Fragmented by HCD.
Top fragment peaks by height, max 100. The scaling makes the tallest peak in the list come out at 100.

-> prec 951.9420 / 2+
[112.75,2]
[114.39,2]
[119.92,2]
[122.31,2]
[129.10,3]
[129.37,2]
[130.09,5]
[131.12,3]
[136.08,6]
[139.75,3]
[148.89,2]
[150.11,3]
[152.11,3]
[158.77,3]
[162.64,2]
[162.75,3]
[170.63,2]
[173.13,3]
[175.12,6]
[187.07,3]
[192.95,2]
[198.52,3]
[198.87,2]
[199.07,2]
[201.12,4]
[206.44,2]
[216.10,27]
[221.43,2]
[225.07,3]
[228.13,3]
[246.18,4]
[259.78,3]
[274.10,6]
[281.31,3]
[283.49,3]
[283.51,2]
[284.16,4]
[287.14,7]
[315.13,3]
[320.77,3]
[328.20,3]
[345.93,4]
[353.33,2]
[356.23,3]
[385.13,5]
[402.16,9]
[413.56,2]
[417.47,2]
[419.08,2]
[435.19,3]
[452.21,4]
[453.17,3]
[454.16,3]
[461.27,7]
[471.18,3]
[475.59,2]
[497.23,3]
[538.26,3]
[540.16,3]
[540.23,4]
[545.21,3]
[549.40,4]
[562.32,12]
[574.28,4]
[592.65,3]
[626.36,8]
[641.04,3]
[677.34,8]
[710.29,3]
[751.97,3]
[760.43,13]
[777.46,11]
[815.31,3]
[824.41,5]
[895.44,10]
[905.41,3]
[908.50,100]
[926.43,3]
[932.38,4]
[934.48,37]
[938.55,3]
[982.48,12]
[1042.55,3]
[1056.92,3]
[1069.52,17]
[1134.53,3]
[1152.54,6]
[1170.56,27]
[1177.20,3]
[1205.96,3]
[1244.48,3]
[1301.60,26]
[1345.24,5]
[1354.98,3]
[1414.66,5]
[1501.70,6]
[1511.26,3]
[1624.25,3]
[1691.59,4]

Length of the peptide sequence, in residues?
18 amino acid residues.

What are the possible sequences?
SQADSLMTSSAFDTSQVK
Posterior probability: 99%
Lower-ranked matches: n/a

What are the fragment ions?
246.18 → y2
461.27 → y4
562.32 → y5
677.34 → y6
824.41 → y7
895.44 → y8
982.48 → y9
1069.52 → y10
1170.56 → y11
1301.60 → y12
216.10 → b2
287.14 → b3
402.16 → b4
129.10 → y1-H2O
130.09 → y1-NH3
356.23 → y3-H2O
1152.54 → y11-H2O
199.07 → b2-NH3
385.13 → b4-NH3
471.18 → b5-H2O
274.10 → int ADS
315.13 → int QAD
435.19 → int AFDT

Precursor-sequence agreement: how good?
The m/z calculates to 951.9411, so the error is +0.9 ppm.

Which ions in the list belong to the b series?
b2, b3 and b4.